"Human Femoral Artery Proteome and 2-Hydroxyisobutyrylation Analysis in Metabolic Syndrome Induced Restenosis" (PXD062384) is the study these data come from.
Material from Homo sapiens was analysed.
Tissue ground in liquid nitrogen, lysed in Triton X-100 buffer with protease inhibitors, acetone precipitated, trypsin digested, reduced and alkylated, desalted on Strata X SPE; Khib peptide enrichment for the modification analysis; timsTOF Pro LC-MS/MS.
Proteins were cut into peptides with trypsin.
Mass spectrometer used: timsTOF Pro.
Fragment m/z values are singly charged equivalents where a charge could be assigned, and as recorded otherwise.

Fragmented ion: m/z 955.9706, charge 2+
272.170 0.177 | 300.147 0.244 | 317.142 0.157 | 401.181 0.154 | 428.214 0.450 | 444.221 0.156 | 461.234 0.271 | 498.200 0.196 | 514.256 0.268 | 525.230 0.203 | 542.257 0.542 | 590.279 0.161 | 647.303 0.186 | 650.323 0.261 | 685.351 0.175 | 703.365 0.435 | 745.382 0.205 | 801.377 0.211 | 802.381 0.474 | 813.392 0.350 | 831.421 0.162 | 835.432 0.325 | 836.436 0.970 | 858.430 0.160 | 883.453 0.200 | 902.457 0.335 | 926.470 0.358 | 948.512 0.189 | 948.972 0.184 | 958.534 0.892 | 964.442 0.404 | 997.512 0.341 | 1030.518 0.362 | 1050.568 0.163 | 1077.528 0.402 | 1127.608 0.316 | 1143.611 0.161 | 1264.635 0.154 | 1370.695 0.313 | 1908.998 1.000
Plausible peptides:
1. IQGGGEPFQALYNYTPR (prob. 90%)
Modifications: none
Molecular formula: C87H127N23O26
Calculated mass: 1909.9323 Da
Cleavages seen: 6 of 16
Protein's organism: Homo sapiens
Assignments: 542.257: b6+ | 926.470: y7+ | 813.392: y6+ | 997.512: y8+ | 650.323: y5+ | 525.230: b6-NH3+ | 272.170: y2+ | 685.351: y11++